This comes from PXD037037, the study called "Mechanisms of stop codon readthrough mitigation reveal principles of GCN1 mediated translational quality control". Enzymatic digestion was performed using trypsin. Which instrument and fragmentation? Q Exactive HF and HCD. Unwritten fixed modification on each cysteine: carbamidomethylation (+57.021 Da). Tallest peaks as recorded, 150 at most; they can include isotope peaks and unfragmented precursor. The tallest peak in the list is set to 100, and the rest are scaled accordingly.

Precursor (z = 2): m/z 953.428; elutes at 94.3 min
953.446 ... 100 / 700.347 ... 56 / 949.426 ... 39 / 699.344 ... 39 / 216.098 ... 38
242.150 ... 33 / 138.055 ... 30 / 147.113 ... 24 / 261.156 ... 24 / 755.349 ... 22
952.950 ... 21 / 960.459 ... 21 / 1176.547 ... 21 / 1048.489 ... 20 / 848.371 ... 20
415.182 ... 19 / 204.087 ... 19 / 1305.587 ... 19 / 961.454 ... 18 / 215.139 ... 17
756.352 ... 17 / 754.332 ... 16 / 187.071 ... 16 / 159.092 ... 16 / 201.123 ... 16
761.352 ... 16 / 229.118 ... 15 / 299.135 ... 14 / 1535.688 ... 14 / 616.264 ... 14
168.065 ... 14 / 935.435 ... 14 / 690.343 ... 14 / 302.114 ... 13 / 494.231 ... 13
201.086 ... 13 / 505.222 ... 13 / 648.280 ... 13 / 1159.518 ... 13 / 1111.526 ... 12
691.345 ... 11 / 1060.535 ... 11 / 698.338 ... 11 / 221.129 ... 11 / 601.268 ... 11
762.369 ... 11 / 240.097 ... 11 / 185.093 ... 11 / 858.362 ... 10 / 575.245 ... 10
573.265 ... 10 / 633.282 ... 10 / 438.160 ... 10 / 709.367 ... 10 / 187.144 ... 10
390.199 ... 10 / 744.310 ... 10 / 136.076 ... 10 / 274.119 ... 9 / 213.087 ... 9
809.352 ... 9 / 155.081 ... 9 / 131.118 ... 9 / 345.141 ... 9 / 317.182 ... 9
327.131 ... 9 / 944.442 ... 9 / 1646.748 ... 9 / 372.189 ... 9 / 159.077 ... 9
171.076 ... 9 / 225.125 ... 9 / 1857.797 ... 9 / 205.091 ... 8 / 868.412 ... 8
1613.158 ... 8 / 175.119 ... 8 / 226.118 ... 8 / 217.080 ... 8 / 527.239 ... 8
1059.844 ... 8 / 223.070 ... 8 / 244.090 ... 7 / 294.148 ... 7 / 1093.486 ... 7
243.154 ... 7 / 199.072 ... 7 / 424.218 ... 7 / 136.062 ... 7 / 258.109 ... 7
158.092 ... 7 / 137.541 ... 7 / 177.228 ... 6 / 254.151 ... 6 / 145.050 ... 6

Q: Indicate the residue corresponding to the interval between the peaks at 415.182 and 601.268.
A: The observed gap, 186.086, agrees with the residue mass of tryptophan (W), 186.079.

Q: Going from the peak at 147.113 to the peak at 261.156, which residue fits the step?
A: Observed 114.043, residue mass 114.043, matched to asparagine (N).

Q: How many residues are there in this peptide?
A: 16 amino acid residues.

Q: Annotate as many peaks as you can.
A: y1 at 147.113; a2 at 159.077; Imm-W at 159.092; b2 at 187.071; y2 at 261.156; y3-H2O at 372.189; y3 at 390.199; b4 at 415.182; y4 at 505.222; a5 at 573.265; b5 at 601.268; y5-NH3 at 616.264; y5 at 633.282; y6-NH3 at 744.310; y7 at 848.371; b7 at 858.362; y8 at 949.426; y9 at 1048.489; y10-NH3 at 1159.518; y10 at 1176.547; y11 at 1305.587

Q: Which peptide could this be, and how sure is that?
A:
#1 ADLDWEQVTSQQDENK: 0.99

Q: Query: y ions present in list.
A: y1, y2, y3, y4, y5, y7, y8, y9, y10 and y11.